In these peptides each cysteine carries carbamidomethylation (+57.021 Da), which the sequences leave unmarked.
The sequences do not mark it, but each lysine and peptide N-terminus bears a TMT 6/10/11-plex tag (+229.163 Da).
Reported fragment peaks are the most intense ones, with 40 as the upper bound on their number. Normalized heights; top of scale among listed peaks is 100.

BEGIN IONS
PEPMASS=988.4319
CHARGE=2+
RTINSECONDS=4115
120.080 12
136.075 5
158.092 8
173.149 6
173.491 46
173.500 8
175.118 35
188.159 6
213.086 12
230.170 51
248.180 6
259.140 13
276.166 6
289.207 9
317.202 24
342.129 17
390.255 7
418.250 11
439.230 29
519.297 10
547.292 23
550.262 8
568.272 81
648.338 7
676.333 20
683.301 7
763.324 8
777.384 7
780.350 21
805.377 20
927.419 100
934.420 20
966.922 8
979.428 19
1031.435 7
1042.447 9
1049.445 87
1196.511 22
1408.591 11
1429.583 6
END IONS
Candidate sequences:
#1 STEEEEDFPDEYTR, probability 99%
Modified residues: only the fixed ones; Error: -2.1 ppm; Backbone bonds with an ion: 13 of 13; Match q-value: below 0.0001; Neutral mass: 1974.849 Da; Stretches of unproven order: none
Peak labels:
927.42 → y7
1049.45 → b7
568.27 → y4
230.17 → whole tag
175.12 → y1
439.23 → y3
317.20 → b1
547.29 → b3
1196.51 → b8
780.35 → y6
676.33 → b4
805.38 → b5
934.42 → b6
979.43 → parent-H2O++
342.13 → int PDE
259.14 → y2-NH3
120.08 → F immonium
213.09 → int PD
418.25 → b2
1408.59 → b10
519.30 → a3
1042.45 → y8
289.21 → a1
763.32 → y6-NH3
158.09 → y1-NH3
550.26 → y4-H2O
1031.44 → b7-H2O
683.30 → y5
777.38 → a5
648.34 → a4
390.26 → a2
1429.58 → y11
276.17 → y2
136.08 → Y immonium

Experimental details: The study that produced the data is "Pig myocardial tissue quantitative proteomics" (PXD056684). Sampled organism(s): Sus scrofa domesticus. Recorded for this sample: strain: Large White; material: myocardial tissue. Proteolytic enzyme: trypsin. The fragmentation method was HCD, and the measurements were made on Orbitrap Fusion.